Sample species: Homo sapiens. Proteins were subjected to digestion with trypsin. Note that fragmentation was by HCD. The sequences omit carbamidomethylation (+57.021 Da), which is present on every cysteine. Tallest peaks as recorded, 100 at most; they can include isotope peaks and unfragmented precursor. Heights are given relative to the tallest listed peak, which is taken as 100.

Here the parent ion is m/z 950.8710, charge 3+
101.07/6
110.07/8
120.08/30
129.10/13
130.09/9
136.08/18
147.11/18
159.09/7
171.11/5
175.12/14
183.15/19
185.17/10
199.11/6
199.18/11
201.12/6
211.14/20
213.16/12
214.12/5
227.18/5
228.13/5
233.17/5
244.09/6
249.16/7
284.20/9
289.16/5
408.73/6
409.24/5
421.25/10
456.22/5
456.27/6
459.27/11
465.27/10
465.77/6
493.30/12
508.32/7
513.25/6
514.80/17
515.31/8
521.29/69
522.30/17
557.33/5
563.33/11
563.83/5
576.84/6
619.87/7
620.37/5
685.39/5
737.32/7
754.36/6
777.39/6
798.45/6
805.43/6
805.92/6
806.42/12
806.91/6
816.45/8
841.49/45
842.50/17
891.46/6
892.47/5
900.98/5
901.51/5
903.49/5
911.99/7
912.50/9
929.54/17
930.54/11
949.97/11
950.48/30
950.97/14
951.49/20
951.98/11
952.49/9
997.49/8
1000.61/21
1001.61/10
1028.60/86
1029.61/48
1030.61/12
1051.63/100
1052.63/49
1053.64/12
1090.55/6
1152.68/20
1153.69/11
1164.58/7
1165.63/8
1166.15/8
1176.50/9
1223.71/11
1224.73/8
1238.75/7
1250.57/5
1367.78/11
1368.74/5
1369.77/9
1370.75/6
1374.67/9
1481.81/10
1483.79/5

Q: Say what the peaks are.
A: 175.12 [y1 +R]; 289.16 [y3 +GG]; 459.27 [y5 +GL]; 841.49 [y9]; 421.25 [y9^2]; 1051.63 [y11 +PL]; 1152.68 [y12 +T]; 576.84 [y12^2]; 1223.71 [y13 +A]; 1367.78 [y15 +GS]; 1481.81 [y16 +N]; 911.99 [y19^2 +PLM]; 1165.63 [y24^2]; 521.29 [b5]; 816.45 [b8 +PPT]; 408.73 [b8^2]; 929.54 [b9 +L]; 465.27 [b9^2]; 1028.60 [b10 +V]; 514.80 [b10^2]; 563.33 [b11^2 +P]; 1238.75 [b12 +L]; 619.87 [b12^2]; 1369.77 [b13 +M]; 685.39 [b13^2]; 798.45 [b8-18]; 912.50 [b9-17]; 456.27 [b9-18^2]; 805.43 [b16-18^2]; 805.92 [b16-17^2]; 891.46 [b18-18^2]; 493.30 [a5]; 1000.61 [a10]; 171.11 [internal AV]; 183.15 [internal PL-28]; 185.17 [internal LV-28]; 199.11 [internal PT]; 211.14 [internal PL]; 213.16 [internal LV]; 228.13 [internal GLG]; 284.20 [internal LGL]; 508.32 [internal PPTLV]; 513.25 [internal PLMNG]; 110.07 [immonium H]; 465.77 [b9^2 M+1]; 515.31 [b10^2 M+1]; 522.30 [b5 M+1]; 563.83 [b11^2 M+1]; 620.37 [b12^2 M+1]; 842.50 [y9 M+1]; 930.54 [b9 M+1]; 1001.61 [a10 M+1]; 1029.61 [b10 M+1]; 1030.61 [b10 M+2]; 1052.63 [y11 M+1]; 1053.64 [y11 M+2]; 1153.69 [y12 M+1]

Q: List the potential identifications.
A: RGHAVPPTLVPLMNGSATPLPTALGLGGR
Confidence: confident

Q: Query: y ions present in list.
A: y1, y3, y5, y9, y11, y12, y13, y15, y16, y19 and y24.

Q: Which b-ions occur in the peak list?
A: b5, b8, b9, b10, b11, b12 and b13.

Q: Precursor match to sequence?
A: The calculated m/z equals 950.8639; accordingly, the error equals +7.5 ppm.